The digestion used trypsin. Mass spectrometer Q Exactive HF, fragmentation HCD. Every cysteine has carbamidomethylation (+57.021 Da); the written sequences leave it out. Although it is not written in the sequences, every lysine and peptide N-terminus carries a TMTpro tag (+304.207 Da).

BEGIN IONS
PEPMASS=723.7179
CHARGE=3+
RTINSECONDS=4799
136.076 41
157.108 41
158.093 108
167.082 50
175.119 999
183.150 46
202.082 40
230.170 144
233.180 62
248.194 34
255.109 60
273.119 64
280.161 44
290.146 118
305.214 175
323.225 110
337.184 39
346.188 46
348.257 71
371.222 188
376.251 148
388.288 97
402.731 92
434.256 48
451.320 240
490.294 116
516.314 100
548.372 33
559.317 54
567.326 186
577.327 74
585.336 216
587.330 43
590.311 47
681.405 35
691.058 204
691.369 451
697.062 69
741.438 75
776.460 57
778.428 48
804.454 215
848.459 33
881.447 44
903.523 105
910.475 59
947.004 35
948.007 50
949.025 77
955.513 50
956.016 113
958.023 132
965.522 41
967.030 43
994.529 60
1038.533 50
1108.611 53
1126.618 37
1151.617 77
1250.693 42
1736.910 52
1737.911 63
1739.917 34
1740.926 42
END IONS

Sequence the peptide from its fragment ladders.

Precursor neutral mass is 2168.132 Da (m/z 723.7179, charge state 3+).

y series, C-terminal end first, starting from the mass of water plus a proton (19.018):
y1 175.119: +156.101 = R
y2 290.146: +115.027 = D
y4 516.314: +226.168 = maybe L/I + L/I
Final y -> MH+: 1652.83 = residues left unassigned

Here is the b series, read from the N-terminus and starting from a proton (1.007):
b1 376.251: +375.244 = A with the terminal +304.21
b2 490.294: +114.043 = N
b3 577.327: +87.033 = S
b4 691.369: +114.042 = N
b5 804.454: +113.085 = L/I
b6 903.523: +99.069 = V

Across the two ladders, b 903.523 to the complement of y 516.314: 750.31 = residues left unassigned

Sequence with mass gaps: ANSNLV[gap 750.31][gap 226.168]DR. Any L could be I.

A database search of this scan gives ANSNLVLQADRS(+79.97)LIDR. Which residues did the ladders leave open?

750.31 Da is LQADRS(+79.97), whose residues add up to 750.306.
226.168 Da is LI, whose residues add up to 226.168.
Total: 2168.128 Da calculated, 2168.132 Da from the precursor.

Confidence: 0.99
Annotation: 175.119 y1 +R; 290.146 y2 +D; 516.314 y4 +LI; 376.251 b1 +A; 490.294 b2 +N; 577.327 b3 +S; 691.369 b4 +N; 804.454 b5 +L; 903.523 b6 +V; 157.108 y1-H2O; 158.093 y1-NH3; 273.119 y2-NH3; 585.336 y5-H3PO4; 741.438 y6-H3PO4; 371.222 y6-H3PO4++; 848.459 y15-H3PO4++; 559.317 b3-H2O; 778.428 b12-H3PO4++; 949.025 b15-H3PO4++; 348.257 a1; 776.460 a5; 691.058 prec-H3PO4+++; 202.082 internal-NS; 305.214 tag ion